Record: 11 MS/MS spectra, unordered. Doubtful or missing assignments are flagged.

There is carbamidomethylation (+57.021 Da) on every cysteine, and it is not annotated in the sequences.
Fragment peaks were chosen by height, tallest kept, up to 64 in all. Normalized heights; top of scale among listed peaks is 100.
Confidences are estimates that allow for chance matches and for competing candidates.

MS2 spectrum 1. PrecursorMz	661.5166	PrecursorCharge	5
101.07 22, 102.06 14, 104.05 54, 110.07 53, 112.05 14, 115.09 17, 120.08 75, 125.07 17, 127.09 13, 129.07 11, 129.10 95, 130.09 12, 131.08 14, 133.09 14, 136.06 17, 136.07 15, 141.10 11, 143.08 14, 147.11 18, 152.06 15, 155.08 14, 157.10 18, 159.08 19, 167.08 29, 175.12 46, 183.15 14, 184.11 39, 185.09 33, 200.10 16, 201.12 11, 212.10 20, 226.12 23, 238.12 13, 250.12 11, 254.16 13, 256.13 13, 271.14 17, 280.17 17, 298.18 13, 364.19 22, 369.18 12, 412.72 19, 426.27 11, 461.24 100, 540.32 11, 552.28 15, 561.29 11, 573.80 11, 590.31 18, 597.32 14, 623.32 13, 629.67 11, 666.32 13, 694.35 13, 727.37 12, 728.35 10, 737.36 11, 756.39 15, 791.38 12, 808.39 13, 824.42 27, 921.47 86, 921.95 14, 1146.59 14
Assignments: immonium Q at 101.07, immonium M at 104.05, immonium H at 110.07, AA-CO internal at 115.09, SA-CO internal at 131.08, immonium Y at 136.07, AA internal at 143.08, PS-CO internal at 157.10, SA internal at 159.08, PS-H2O internal at 167.08, y1 at 175.12, a2 at 184.11, PS internal at 185.09, AQ internal at 200.10, SL internal at 201.12, b2 at 212.10, PQ internal at 226.12, PSA-H2O internal at 238.12, PSA internal at 256.13, AAQ internal at 271.14, PSL-H2O internal at 280.17, PSL internal at 298.18, y6++ at 364.19, y7++ at 412.72, PSLK internal at 426.27, y8++ at 461.24, y10++ at 573.80, y5 at 590.31, b7 at 666.32, y6 at 727.37, b8 at 737.36, b9-NH3 at 791.38, b9 at 808.39, y7 at 824.42, y8 at 921.47, y10 at 1146.59
Top hit: NPPSAAQAAMPSLKPYHTQS[+79.9663]PQPPHMNVAR (favoured, 65%); or NPPSAAQAAMPSLKPYHT[+79.9663]QSPQPPHMNVAR (outside chance, 10%); or NPPSAAQAAMPS[+79.9663]LKPYHTQSPQPPHMNVAR (outside chance, 10%)
Too few site-determining ions to place the modification firmly.
Organism: Neurospora crassa
Observed mass: 3302.547 Da

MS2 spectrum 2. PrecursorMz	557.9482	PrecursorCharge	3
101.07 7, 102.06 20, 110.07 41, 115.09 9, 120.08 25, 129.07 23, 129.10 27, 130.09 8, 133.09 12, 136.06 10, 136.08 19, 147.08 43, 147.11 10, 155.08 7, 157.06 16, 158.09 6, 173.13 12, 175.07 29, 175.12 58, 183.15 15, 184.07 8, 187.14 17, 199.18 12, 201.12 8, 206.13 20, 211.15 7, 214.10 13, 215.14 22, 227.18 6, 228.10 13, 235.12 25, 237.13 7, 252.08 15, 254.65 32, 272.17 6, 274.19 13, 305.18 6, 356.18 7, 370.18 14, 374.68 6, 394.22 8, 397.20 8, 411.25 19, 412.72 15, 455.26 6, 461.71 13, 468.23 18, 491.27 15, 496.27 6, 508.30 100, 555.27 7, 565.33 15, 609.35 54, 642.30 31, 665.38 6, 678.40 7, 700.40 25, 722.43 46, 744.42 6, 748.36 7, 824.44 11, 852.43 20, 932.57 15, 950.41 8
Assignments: AG-CO internal at 101.07, immonium H at 110.07, AG internal at 129.07, a2 at 147.08, b2-H2O at 157.06, y1-NH3 at 158.09, b2 at 175.07, y1 at 175.12, PL-CO internal at 183.15, LT-CO internal at 187.14, LL-CO internal at 199.18, y3++ at 206.13, PL internal at 211.15, LT internal at 215.14, LL internal at 227.18, b3-H2O at 228.10, PH internal at 235.12, HV internal at 237.13, y4++ at 254.65, y2 at 274.19, y5++ at 305.18, b8-H3PO4++ at 370.18, y3-NH3 at 394.22, y3 at 411.25, y4-NH3 at 491.27, y4 at 508.30, b6-H2O at 555.27, y5 at 609.35, b7-H3PO4 at 642.30, y13-H3PO4++ at 700.40, y6 at 722.43, b9-H3PO4 at 852.43, y8 at 932.57, b9 at 950.41
Top hit: SSAGRNS[+79.9663]PLLTPHVR (secure, 98%)
PTMs: phosphorylation on S7
Calculated monoisotopic mass: 1670.8254 Da
Mass error: -1.6 ppm
Share of listed intensity explained: 70%
Backbone bonds with an ion: 8 of 14
Organism: Neurospora crassa
Observed mass: 1670.823 Da
Order not shown by the fragments: A3-S7, P8-L9

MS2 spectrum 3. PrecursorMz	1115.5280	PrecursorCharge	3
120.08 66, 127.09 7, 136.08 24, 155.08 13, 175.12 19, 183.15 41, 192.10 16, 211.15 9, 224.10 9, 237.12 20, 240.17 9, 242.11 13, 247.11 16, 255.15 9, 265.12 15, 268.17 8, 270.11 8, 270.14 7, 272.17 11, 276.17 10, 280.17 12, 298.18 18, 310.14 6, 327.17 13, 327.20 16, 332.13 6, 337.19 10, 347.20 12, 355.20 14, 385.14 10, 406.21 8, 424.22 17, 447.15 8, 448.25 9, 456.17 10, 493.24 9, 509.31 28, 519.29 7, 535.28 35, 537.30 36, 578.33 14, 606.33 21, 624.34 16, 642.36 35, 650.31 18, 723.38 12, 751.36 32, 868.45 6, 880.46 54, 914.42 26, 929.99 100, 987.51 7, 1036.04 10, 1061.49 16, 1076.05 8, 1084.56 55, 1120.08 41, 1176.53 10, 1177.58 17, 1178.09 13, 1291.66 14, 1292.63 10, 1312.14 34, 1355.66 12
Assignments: GP-CO internal at 127.09, GP internal at 155.08, y1 at 175.12, PI-CO internal at 183.15, PI internal at 211.15, SGP-H2O internal at 224.10, SGP internal at 242.11, y2-NH3 at 255.15, GPI internal at 268.17, PGD internal at 270.11, b3-H3PO4 at 270.14, y2 at 272.17, PIS-H2O internal at 280.17, PIS internal at 298.18, PPD internal at 310.14, b4-H3PO4 at 327.17, PPAA internal at 337.19, ISGP internal at 355.20, PGDD internal at 385.14, b5-H3PO4 at 424.22, PGDDA internal at 456.17, b6-H3PO4 at 537.30, b7-H3PO4 at 624.34, y6 at 642.36, y8 at 868.45, y17++ at 880.46, y18++ at 929.99, y19++ at 987.51, y20++ at 1036.04, y21-NH3++ at 1076.05, y21++ at 1084.56, y22++ at 1120.08, y13 at 1291.66, y26++ at 1312.14, y27++ at 1355.66
Top hit: S[+79.9663]ISGPISPGDDAPPDVPNTRPPAASPEPSSVPR (favoured, 70%); or SIS[+79.9663]GPISPGDDAPPDVPNTRPPAASPEPSSVPR (outside chance, 25%)
Too few site-determining ions to place the modification firmly.
Organism: Neurospora crassa
Observed mass: 3343.562 Da

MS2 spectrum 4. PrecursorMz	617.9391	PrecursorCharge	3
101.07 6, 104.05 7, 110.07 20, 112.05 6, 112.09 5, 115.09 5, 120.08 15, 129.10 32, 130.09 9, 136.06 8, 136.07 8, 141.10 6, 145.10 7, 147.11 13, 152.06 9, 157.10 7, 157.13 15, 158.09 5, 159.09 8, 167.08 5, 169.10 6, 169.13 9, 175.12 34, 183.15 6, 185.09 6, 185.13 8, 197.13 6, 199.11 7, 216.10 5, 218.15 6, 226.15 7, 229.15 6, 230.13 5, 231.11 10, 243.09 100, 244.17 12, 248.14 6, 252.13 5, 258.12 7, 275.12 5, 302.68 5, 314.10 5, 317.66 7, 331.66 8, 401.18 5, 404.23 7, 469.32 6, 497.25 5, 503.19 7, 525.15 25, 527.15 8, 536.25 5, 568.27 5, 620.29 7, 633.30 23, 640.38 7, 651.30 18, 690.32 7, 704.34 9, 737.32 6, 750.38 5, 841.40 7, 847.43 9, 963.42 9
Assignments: a1 at 101.07, immonium M at 104.05, immonium H at 110.07, immonium R-NH3 at 112.09, immonium F at 120.08, y1-NH3 at 158.09, y1 at 175.12, a2 at 248.14, b2-H2O at 258.12, y4 at 536.25, y11++ at 620.29, y5 at 633.30, y13-H3PO4++ at 690.32, y6 at 704.34, y7 at 841.40
Top hit: QFVGT[+79.9663]PATEHAPTMER (probable, 90%)
PTMs: phosphorylation on T5
Calculated monoisotopic mass: 1850.8022 Da
Mass error: -3.7 ppm
Share of listed intensity explained: 25%
Backbone bonds with an ion: 6 of 15
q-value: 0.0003
Organism: Neurospora crassa
Observed mass: 1850.795 Da
Order not shown by the fragments: Q1-T5, P6-E9, T13-E15

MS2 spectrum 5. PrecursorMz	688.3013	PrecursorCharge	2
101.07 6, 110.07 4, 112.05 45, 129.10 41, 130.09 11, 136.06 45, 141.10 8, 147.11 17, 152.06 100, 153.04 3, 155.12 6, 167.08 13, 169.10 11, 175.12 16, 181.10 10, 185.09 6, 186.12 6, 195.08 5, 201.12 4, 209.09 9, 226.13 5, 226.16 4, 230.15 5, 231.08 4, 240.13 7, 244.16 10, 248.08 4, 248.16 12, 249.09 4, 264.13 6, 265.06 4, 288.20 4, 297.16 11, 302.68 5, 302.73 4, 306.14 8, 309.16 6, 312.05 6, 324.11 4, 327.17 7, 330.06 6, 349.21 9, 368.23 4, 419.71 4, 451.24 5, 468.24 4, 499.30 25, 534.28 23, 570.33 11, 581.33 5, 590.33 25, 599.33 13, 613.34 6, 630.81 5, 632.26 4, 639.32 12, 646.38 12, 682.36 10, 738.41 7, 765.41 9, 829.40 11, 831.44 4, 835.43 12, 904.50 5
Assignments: immonium Q at 101.07, y1-H2O at 129.10, y1-NH3 at 130.09, y1 at 147.11, b2-H3PO4 at 226.13, y2-H2O at 230.15, y2 at 248.16, b2 at 324.11, y3 at 349.21, b4-H3PO4 at 451.24, b5-H3PO4 at 632.26, precursor-H3PO4++ at 639.32, y6 at 646.38
Top hit: S[+79.9663]RPQT[+79.9663]PSLTTK (probable, 90%)
PTMs: phosphorylation on S1 and phosphorylation on T5
Calculated monoisotopic mass: 1374.5946 Da
Mass error: -4.7 ppm
Share of listed intensity explained: 20%
Backbone bonds with an ion: 5 of 10
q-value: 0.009
Organism: Neurospora crassa
Observed mass: 1374.588 Da
Order not shown by the fragments: S1-R2, P3-T5, P6-L8

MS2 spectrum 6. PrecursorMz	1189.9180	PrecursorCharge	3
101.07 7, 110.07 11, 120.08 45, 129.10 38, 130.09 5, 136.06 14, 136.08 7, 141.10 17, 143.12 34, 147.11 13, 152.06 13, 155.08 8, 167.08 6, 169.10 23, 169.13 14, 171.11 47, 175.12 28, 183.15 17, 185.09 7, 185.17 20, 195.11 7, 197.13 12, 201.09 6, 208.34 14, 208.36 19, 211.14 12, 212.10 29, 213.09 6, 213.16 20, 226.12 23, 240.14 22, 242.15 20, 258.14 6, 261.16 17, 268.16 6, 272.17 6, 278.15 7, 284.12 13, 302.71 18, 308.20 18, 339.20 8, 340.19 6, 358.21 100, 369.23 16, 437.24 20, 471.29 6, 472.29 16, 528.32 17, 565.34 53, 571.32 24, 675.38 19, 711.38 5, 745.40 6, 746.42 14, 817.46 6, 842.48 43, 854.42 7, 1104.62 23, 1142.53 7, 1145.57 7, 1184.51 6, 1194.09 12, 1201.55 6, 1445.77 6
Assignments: immonium F at 120.08, y1-H2O at 129.10, y1-NH3 at 130.09, a2 at 143.12, y1 at 147.11, b2 at 171.11, b3 at 242.15, y2 at 261.16, GLP internal at 268.16, PPI internal at 308.20, b4 at 339.20, y3 at 358.21, PPIE internal at 437.24, y4 at 471.29, y5 at 528.32, PPIEK internal at 565.34, y7 at 746.42, y8 at 817.46, y24++ at 1194.09
Top hit: GLAPPIEKPPT[+79.9663]PPPSEASMSANDVSSLAAFGLPNK (favoured, 80%)
Observed mass: 3566.732 Da

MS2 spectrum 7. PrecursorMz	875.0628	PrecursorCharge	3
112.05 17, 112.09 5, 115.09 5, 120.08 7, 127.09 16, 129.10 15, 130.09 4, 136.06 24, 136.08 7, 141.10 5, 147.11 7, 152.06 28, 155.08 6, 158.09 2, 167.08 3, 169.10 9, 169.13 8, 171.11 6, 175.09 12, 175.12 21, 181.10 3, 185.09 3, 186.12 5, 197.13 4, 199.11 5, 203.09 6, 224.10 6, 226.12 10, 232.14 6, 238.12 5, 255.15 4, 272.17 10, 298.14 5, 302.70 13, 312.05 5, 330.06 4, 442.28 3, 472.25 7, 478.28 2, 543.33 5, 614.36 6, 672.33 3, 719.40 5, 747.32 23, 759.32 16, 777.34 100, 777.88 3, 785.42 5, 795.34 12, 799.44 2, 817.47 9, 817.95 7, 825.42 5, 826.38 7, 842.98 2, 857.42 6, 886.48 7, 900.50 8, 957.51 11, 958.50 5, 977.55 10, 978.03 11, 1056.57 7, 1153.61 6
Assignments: immonium R-NH3 at 112.09, y1-NH3 at 158.09, a2 at 175.09, y1 at 175.12, b2 at 203.09, y2-NH3 at 255.15, y2 at 272.17, y4 at 442.28, y5 at 543.33, y6 at 614.36, y14++ at 719.40, y8 at 799.44, y9 at 886.48, y18-H3PO4++ at 900.50, y10 at 957.51, y20-H3PO4++ at 977.55, y11 at 1056.57
Top hit: AMSDS[+79.9663]PGPS[+79.9663]PVRQPVASNAATGIPR (favoured, 70%); or AMS[+79.9663]DSPGPS[+79.9663]PVRQPVASNAATGIPR (outside chance, 25%)
Too few site-determining ions to place the modification firmly.
Organism: Neurospora crassa
Observed mass: 2622.167 Da

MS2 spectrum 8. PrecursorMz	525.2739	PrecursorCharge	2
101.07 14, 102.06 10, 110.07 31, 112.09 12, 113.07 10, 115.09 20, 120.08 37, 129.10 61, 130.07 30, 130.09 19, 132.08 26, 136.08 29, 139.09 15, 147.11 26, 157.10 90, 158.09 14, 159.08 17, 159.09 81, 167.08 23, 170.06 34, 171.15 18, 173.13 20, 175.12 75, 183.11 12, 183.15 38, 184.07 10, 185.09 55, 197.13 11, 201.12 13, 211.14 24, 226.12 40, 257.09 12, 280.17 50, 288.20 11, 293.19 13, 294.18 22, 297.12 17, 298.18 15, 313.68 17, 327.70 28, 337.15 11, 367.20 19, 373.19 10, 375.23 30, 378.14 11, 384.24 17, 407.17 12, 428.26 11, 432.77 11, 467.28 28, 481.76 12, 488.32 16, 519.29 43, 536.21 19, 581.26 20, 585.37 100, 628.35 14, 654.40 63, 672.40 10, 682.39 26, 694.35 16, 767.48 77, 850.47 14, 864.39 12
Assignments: immonium R-NH3 at 112.09, a2 at 157.10, y1-NH3 at 158.09, b2-H2O at 167.08, LS-CO internal at 173.13, y1 at 175.12, LS-H2O internal at 183.11, PL-CO internal at 183.15, b2 at 185.09, LS internal at 201.12, PL internal at 211.14, b3-H2O at 280.17, y2 at 288.20, y5++ at 293.19, b3 at 298.18, y6-H3PO4++ at 327.70, b4-H3PO4 at 367.20, y3 at 375.23, PLS[+79.9663] internal at 378.14, y7-H3PO4++ at 384.24, y8-H3PO4++ at 432.77, y8++ at 481.76, y4 at 488.32, y5 at 585.37, y6-H3PO4 at 654.40, y7-H3PO4 at 767.48
Top hit: SPLS[+79.9663]PLSLR (secure, 99%)
PTMs: phosphorylation on S4
Calculated monoisotopic mass: 1048.5318 Da
Mass error: +1.4 ppm
Share of listed intensity explained: 50%
Backbone bonds with an ion: 8 of 8
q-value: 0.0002
Organism: Neurospora crassa
Observed mass: 1048.533 Da
Order not shown by the fragments: none

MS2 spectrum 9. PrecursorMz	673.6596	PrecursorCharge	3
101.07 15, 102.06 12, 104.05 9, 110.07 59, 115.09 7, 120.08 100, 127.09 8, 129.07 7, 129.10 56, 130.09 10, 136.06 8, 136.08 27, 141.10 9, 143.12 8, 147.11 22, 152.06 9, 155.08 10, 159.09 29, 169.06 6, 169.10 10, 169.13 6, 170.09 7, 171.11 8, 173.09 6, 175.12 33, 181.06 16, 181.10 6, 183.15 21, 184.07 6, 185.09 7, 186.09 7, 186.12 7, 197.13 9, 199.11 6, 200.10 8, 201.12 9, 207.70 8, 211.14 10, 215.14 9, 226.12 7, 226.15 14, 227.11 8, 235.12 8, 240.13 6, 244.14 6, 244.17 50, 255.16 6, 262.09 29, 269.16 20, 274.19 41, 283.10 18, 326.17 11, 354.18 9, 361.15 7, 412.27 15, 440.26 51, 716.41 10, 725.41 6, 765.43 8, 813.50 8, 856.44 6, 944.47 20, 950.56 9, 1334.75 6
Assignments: a1 at 101.07, immonium E at 102.06, immonium H at 110.07, immonium F at 120.08, b2-NH3 at 169.06, y1 at 175.12, b2 at 186.09, y2 at 274.19, b3-NH3 at 283.10, y8 at 944.47
Top hit: QGNVFGTSFHPELTDDVR (uncertain, 60%)
Observed mass: 2017.957 Da

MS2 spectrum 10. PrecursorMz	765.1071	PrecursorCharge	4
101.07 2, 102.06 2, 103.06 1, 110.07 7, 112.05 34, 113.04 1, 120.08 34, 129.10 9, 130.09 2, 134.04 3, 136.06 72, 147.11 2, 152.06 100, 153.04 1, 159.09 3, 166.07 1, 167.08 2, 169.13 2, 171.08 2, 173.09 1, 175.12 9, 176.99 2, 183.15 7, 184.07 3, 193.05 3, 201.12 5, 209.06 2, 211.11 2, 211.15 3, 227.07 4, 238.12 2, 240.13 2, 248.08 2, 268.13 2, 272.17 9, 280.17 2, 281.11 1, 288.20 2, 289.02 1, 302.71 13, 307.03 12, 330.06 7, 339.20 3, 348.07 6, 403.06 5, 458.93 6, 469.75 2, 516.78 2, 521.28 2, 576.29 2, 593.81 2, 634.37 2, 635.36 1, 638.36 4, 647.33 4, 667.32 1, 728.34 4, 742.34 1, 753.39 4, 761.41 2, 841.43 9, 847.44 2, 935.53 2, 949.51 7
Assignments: immonium Q at 101.07, immonium E at 102.06, immonium H at 110.07, immonium F at 120.08, y1 at 175.12, b9++ at 469.75, y9-H3PO4++ at 516.78, y11-H3PO4++ at 593.81, y5 at 638.36, b7 at 728.34, y6 at 753.39, b8 at 841.43, y8 at 949.51
Top hit: LGHSEFGLPIQSAAPST[+79.9663]PGT[+79.9663]PVDSTFKR (uncertain, 45%); or LGHSEFGLPIQS[+79.9663]AAPSTPGT[+79.9663]PVDSTFKR (outside chance, 25%); or LGHSEFGLPIQSAAPS[+79.9663]TPGT[+79.9663]PVDSTFKR (outside chance, 20%)
Too few site-determining ions to place the modification firmly.
Organism: Neurospora crassa
Observed mass: 3056.399 Da

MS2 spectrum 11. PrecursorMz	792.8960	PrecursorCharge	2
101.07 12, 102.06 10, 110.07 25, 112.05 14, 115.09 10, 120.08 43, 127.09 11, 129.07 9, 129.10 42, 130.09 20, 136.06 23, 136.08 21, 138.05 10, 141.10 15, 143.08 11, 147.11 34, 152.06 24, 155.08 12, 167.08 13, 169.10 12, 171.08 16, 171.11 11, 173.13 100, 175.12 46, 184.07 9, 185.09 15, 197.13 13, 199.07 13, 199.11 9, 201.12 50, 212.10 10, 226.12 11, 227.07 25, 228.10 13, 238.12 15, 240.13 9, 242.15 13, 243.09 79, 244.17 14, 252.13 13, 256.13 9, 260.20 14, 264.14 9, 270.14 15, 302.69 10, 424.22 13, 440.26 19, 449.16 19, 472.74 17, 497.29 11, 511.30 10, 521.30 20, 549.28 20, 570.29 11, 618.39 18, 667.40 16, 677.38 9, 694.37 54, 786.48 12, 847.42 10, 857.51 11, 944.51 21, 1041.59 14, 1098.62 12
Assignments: y1-H2O at 129.10, y1-NH3 at 130.09, y1 at 147.11, a2 at 173.13, b2 at 201.12, TGP-H2O internal at 238.12, TGP internal at 256.13, y2 at 260.20, b3-H2O at 270.14, y11-H3PO4++ at 521.30, y11++ at 570.29, y6 at 618.39, y8-H3PO4 at 786.48, y9-H3PO4 at 857.51, y11-H3PO4 at 1041.59, y12-H3PO4 at 1098.62
Top hit: SISTGPSAS[+79.9663]VSASLLK (probable, 85%); or SISTGPSASVS[+79.9663]ASLLK (outside chance, 5%)
Too few site-determining ions to place the modification firmly.
PTMs: phosphorylation on S9
Calculated monoisotopic mass: 1583.7808 Da
Mass error: -2.1 ppm
Share of listed intensity explained: 32%
Backbone bonds with an ion: 5 of 15
Organism: Neurospora crassa
Observed mass: 1583.777 Da
Order not shown by the fragments: S1-I2, S3-G5, P6-V10, S11-L14

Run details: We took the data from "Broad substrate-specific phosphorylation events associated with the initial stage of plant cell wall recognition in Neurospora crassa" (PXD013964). Species of origin: Neurospora crassa. The peptides result from digestion with trypsin. Source instrument: Q Exactive.